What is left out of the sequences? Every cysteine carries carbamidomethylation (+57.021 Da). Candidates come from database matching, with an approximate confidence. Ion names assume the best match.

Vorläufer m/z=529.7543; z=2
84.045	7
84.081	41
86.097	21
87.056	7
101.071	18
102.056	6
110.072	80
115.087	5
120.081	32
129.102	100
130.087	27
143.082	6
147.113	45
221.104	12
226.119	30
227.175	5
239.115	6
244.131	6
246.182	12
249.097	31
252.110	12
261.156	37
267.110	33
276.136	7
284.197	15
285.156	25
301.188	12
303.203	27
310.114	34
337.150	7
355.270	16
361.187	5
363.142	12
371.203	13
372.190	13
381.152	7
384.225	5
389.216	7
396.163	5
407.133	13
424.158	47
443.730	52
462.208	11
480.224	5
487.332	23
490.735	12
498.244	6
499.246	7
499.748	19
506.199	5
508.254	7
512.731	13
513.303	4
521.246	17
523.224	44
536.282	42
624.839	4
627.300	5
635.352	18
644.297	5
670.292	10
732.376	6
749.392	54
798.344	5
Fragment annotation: 84.045 -> immonium E-H2O | 84.081 -> immonium K-NH3 | 87.056 -> immonium N | 101.071 -> immonium Q | 102.056 -> immonium E | 110.072 -> immonium H | 120.081 -> immonium F | 129.102 -> y1-H2O | 130.087 -> y1-NH3 | 147.113 -> y1 | 244.131 -> y2-NH3 | 252.110 -> internal HN | 261.156 -> y2 | 276.136 -> internal FQ | 310.114 -> b2 | 361.187 -> internal NVF | 371.203 -> y3-H2O | 372.190 -> y3-NH3 | 389.216 -> y3 | 396.163 -> a3 | 407.133 -> b3-NH3 | 424.158 -> b3 | 443.730 -> y7 2+ | 498.244 -> internal HNVF | 506.199 -> b4-NH3 | 521.246 -> precursor-NH3 2+ | 523.224 -> b4 | 536.282 -> y4 | 635.352 -> y5 | 670.292 -> b5 | 732.376 -> y6-NH3 | 749.392 -> y6 | 798.344 -> b6
First choice: (carb)-EHNVFQNK
Conf.: high, 99%
Chemical formula: C45H67N15O15; Precursor mass error: -0.1 ppm; Share of listed intensity explained: 67%; Observed mass: 1057.494 Da

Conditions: Organism of origin: Homo sapiens. Conditions of this sample: strain: U2OS; treatment: hydroxyurea; time: 2 h; extract: His10-SUMO-2 conjugate purification (denaturing). The protease used was trypsin. Fragmentation by HCD.